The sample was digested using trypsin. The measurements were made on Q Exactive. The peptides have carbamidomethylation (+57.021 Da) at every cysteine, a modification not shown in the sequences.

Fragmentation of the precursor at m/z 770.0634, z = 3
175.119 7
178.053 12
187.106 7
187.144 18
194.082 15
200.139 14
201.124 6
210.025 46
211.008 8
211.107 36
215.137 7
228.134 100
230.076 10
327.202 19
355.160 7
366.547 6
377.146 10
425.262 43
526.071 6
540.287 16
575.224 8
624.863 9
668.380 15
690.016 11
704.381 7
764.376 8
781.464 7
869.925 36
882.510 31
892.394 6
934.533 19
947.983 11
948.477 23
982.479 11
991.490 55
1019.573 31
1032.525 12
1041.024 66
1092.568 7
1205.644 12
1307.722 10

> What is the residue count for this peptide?
20 residues.

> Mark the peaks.
mz,ion
175.119,y1
425.262,y3
540.287,y4
668.380,y5
781.464,y6
882.510,y7
1019.573,y8
1205.644,y9
704.381,y11 2+
869.925,y14 2+
947.983,y16 2+
991.490,y17 2+
1041.024,y18 2+
228.134,b2
327.202,b3
982.479,y17-H2O 2+
1032.525,y18-NH3 2+
211.107,b2-NH3
200.139,a2
764.376,prec-NH3 3+
187.106,internal VS
187.144,internal TL-CO
215.137,internal TL
948.477,y16 2+ isotope

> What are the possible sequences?
VQVSGVSDETTWHTLKDHLR (prob. 99%)

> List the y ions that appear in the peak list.
y1, y3, y4, y5, y6, y7, y8, y9, y11, y14, y16, y17 and y18.